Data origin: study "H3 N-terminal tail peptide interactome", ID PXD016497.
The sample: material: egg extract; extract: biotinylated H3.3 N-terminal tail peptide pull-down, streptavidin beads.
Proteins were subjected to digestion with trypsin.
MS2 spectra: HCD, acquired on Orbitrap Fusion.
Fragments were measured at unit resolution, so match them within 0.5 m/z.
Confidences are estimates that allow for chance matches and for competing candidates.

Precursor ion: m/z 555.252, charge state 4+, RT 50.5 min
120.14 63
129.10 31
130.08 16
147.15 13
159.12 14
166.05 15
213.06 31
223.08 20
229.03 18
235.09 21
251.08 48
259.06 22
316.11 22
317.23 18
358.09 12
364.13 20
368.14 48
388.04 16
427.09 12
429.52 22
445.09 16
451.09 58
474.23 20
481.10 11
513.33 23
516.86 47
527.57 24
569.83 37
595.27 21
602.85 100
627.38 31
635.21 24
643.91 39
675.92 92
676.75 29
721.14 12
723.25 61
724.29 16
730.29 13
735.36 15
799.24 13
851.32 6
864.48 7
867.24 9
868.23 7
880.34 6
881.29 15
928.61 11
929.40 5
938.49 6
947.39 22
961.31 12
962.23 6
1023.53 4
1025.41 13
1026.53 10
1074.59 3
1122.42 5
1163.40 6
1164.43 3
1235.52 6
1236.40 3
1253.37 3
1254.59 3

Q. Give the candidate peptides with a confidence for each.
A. {"FSVEEEFPDLSAHNNHM[+15.9949]AK": 0.99}

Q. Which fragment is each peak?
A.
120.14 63 F immonium
129.10 31 y1-H2O
130.08 16 ?
147.15 13 y1
159.12 14 ?
166.05 15 ?
213.06 31 ?
223.08 20 ?
229.03 18 ?
235.09 21 b2
251.08 48 ?
259.06 22 ?
316.11 22 b3-H2O
317.23 18 ?
358.09 12 ?
364.13 20 ?
368.14 48 ?
388.04 16 ?
427.09 12 ?
429.52 22 ?
445.09 16 b4-H2O or y12-H2O(3+)
451.09 58 y12(3+)
474.23 20 ?
481.10 11 ?
513.33 23 y9(2+)
516.86 47 ?
527.57 24 ?
569.83 37 y10(2+)
595.27 21 ?
602.85 100 ?
627.38 31 y11(2+)
635.21 24 ?
643.91 39 ?
675.92 92 y12(2+)
676.75 29 ?
721.14 12 b6
723.25 61 ?
724.29 16 ?
730.29 13 y6
735.36 15 ?
799.24 13 ?
851.32 6 ?
864.48 7 ?
867.24 9 y7
868.23 7 ?
880.34 6 ?
881.29 15 ?
928.61 11 ?
929.40 5 ?
938.49 6 y8
947.39 22 b8-H2O
961.31 12 ?
962.23 6 ?
1023.53 4 ?
1025.41 13 y9
1026.53 10 y9 isotope
1074.59 3 ?
1122.42 5 ?
1163.40 6 ?
1164.43 3 ?
1235.52 6 y11-H2O
1236.40 3 y11-H2O isotope
1253.37 3 y11
1254.59 3 ?

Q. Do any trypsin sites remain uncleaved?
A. Missed cleavages: none.

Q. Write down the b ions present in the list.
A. b2 and b6.